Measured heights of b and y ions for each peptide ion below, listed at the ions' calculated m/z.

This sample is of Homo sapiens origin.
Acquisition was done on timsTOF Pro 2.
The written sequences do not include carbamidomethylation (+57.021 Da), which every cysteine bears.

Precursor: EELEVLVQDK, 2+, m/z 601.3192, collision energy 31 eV
259.092   13 [b2], 262.140   14 [y2], 372.177   3 [b3], 390.198   19 [y3], 489.267   60 [y4], 501.219   15 [b4],
600.288   20 [b5], 602.351   88 [y5], 701.419   100 [y6], 713.372   14 [b6], 812.440   20 [b7], 830.462   83 [y7],
943.546   23 [y8], 1072.589   3 [y9]

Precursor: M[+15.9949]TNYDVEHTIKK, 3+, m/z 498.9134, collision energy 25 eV
249.090   7 [b2], 313.703   66 [y5^2], 363.133   32 [b3], 378.224   70 [y6^2], 388.292   14 [y3], 427.758   94 [y7^2],
485.272   31 [y8^2], 489.340   55 [y4], 503.700   41 [b8^2], 554.224   76 [b9^2], 566.803   39 [y9^2], 623.825   100 [y10^2],
626.398   47 [y5], 641.224   29 [b5], 674.349   69 [y11^2], 674.814   18 [b11^2], 740.292   29 [b6], 755.441   38 [y6],
854.509   25 [y7], 969.536   39 [y8], 1220.525   18 [b10]

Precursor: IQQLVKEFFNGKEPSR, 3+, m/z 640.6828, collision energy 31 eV
242.150   66 [b2], 359.204   38 [y3], 370.208   39 [b3], 420.253   40 [b7^2], 467.741   52 [y8^2], 483.293   71 [b4],
488.246   38 [y4], 493.787   56 [b8^2], 567.321   53 [b9^2], 582.361   36 [b5], 605.796   29 [y10^2], 616.341   54 [y5],
624.343   44 [b10^2], 669.844   86 [y11^2], 673.363   27 [y6], 710.456   48 [b6], 716.901   40 [b12^2], 719.378   85 [y12^2],
775.920   42 [y13^2], 781.422   38 [b13^2], 787.406   44 [y7], 829.949   38 [b14^2], 839.499   28 [b7], 839.949   100 [y14^2],
903.979   32 [y15^2], 934.474   32 [y8], 986.567   19 [b8], 1081.542   75 [y9], 1133.635   23 [b9], 1210.585   16 [y10],
1338.680   6 [y11]

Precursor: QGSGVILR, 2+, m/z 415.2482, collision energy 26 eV
288.203   24 [y2], 401.287   100 [y3], 429.209   6 [b5], 500.355   33 [y4], 542.293   6 [b6], 557.377   30 [y5],
644.409   66 [y6], 655.377   8 [b7], 701.430   77 [y7]

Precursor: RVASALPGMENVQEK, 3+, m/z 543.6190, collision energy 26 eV
485.283   72 [b5], 516.245   39 [y9^2], 572.787   100 [y10^2], 598.367   96 [b6], 617.325   27 [y5], 687.340   65 [y13^2],
746.368   69 [y6], 752.441   42 [b8], 883.482   66 [b9], 934.430   63 [y8], 1031.483   36 [y9]

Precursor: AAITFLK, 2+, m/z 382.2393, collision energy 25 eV
260.197   48 [y2], 407.265   59 [y3], 508.313   100 [y4], 621.397   96 [y5], 692.434   98 [y6]

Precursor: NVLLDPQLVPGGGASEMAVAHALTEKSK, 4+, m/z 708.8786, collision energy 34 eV
234.145   19 [y2], 327.203   20 [b3], 440.287   21 [b4], 491.282   16 [y4], 542.311   16 [y10^2], 555.314   12 [b5],
592.330   17 [y5], 643.350   13 [y12^2], 652.366   9 [b6], 705.414   12 [y6], 776.451   28 [y7], 780.425   34 [b7],
843.928   30 [y17^2], 872.438   46 [y18^2], 893.509   28 [b8], 913.510   8 [y8], 920.965   100 [y19^2], 970.499   22 [y20^2],
984.547   17 [y9], 992.578   20 [b9], 1027.041   20 [y21^2], 1083.616   7 [y10], 1139.597   15 [y23^2], 1154.653   20 [y11]

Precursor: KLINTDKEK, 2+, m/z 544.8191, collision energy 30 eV
276.155   96 [y2], 355.270   64 [b3], 404.250   50 [y3], 519.277   100 [y4], 620.325   74 [y5], 685.388   61 [b6],
734.368   97 [y6], 813.483   55 [b7], 847.452   97 [y7], 942.525   65 [b8], 960.536   67 [y8]

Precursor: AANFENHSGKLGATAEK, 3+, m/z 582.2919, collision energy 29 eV
257.124   48 [b3], 448.240   28 [y4], 481.269   23 [y10^2], 519.277   20 [y5], 528.747   40 [b10^2], 533.235   35 [b5],
549.799   31 [y11^2], 576.299   30 [y6], 606.820   19 [y12^2], 647.278   22 [b6], 671.341   36 [y13^2], 689.383   23 [y7],
744.876   100 [y14^2], 784.337   32 [b7], 799.882   35 [b16^2], 801.897   72 [y15^2], 837.416   34 [y16^2], 928.391   22 [b9],
961.531   26 [y10], 1098.590   11 [y11], 1212.633   22 [y12], 1297.628   11 [b13]

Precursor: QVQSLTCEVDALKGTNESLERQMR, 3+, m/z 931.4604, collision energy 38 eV
556.309   35 [b5], 657.357   31 [b6], 660.820   22 [y11^2], 816.928   27 [y14^2], 874.441   100 [y15^2], 923.976   44 [y16^2],
946.430   37 [b8], 980.968   20 [b18^2], 1048.520   10 [y8], 1068.512   24 [y18^2], 1119.036   29 [y19^2], 1160.525   17 [b10],
1175.578   27 [y20^2], 1219.094   20 [y21^2], 1283.123   33 [y22^2]

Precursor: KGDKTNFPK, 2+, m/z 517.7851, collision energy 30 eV
301.151   44 [b3], 391.234   83 [y3], 429.246   94 [b4], 505.277   61 [y4], 606.325   69 [y5], 644.336   100 [b6],
734.420   54 [y6], 791.405   60 [b7], 849.446   68 [y7], 906.468   95 [y8]

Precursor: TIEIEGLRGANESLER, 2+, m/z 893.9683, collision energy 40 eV
344.182   56 [b3], 457.266   75 [b4], 504.278   79 [y4], 586.308   37 [b5], 633.320   100 [y5], 747.363   13 [y6],
875.422   48 [y8], 912.515   51 [b8], 1283.659   58 [b12], 1612.818   60 [b15]

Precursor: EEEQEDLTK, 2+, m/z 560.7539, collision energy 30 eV
248.160   100 [y2], 361.245   39 [y3], 388.135   92 [b3], 476.271   59 [y4], 516.194   26 [b4], 605.314   10 [y5],
733.373   59 [y6], 862.415   28 [y7], 974.395   11 [b8], 991.458   12 [y8]